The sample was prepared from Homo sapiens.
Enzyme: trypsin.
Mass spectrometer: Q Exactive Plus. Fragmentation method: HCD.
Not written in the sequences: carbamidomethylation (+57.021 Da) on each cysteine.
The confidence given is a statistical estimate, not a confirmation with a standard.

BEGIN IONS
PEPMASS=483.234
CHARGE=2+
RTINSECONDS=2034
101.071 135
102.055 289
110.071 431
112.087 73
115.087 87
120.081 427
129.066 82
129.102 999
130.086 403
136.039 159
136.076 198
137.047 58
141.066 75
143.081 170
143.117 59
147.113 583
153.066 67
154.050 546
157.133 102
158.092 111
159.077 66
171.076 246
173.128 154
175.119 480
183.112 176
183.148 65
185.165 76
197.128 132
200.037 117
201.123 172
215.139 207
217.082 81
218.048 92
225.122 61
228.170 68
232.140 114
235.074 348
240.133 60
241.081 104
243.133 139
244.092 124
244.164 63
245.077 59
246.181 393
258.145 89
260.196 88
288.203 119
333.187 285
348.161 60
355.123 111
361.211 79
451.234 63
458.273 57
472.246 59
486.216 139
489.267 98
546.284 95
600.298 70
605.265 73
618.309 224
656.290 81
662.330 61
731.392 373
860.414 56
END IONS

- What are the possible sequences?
  #1 SM[+15.9949]IEQDVK (0.98)

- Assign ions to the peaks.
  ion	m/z
y1-H2O	129.102
y1	147.113
y1-NH3	130.086
y2	246.181
y6	731.392
b2	235.074
Imm-E	102.055
b2-CH4SO	171.076
y5	618.309
int IEQD	486.216
Imm-Q	101.071
y4	489.267
b6-CH4SO	656.290
y3	361.211
b5	605.265
y5-H2O	600.298
y2-H2O	228.170
p-CH4SO++	451.234
b3	348.161
y7-H2O	860.414

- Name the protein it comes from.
  TBC1 domain family member 5 (TBC1D5, Q92609), residues 161 to 168.

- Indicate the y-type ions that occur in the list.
  y1, y2, y3, y4, y5 and y6.